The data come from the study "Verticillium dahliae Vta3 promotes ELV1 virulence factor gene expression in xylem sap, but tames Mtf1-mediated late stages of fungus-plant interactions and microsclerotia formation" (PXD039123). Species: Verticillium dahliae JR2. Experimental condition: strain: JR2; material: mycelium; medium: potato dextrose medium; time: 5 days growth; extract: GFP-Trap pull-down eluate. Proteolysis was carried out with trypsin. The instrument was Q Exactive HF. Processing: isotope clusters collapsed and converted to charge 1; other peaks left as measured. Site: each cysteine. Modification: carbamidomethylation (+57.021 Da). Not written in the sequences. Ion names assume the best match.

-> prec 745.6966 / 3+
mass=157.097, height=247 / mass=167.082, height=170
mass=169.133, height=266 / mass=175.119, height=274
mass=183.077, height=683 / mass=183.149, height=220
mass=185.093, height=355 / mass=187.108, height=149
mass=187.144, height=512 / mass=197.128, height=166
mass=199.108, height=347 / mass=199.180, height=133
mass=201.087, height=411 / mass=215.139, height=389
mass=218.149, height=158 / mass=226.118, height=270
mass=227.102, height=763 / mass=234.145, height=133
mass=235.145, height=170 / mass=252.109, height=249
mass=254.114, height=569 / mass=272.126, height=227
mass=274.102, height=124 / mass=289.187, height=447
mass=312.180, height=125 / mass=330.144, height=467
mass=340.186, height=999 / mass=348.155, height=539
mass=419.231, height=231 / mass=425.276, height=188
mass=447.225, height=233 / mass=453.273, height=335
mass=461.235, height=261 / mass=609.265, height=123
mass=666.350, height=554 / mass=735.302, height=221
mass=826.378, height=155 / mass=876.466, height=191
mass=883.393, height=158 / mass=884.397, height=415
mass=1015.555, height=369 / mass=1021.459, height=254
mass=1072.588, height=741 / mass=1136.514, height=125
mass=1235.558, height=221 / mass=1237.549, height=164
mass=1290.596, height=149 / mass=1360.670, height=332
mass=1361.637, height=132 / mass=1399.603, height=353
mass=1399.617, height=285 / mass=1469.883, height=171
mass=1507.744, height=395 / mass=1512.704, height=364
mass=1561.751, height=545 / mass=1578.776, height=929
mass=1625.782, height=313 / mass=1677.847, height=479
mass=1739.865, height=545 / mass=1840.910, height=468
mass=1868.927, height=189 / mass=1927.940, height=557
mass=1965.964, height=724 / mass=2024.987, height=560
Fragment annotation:
mz,ion
183.077,b2-18
254.114,b3-18
666.350,y5
201.087,b2
175.119,y1
272.126,b3
1235.558,y10
883.393,y7
826.378,y6
312.180,y2
609.265,y10-18^2
Best candidate: (+42.01)-ASAPELILYTNHGCPWAHR [0.90]
Mods: acetylation on the N-terminus
Chemical formula: C100H147N29O28S
Calculated monoisotopic mass: 2234.0691 Da
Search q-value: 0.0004
Precursor neutral mass: 2234.068 Da
Stretches of unproven order: A1-S2, P4-Y9, T10-H12, P15-A17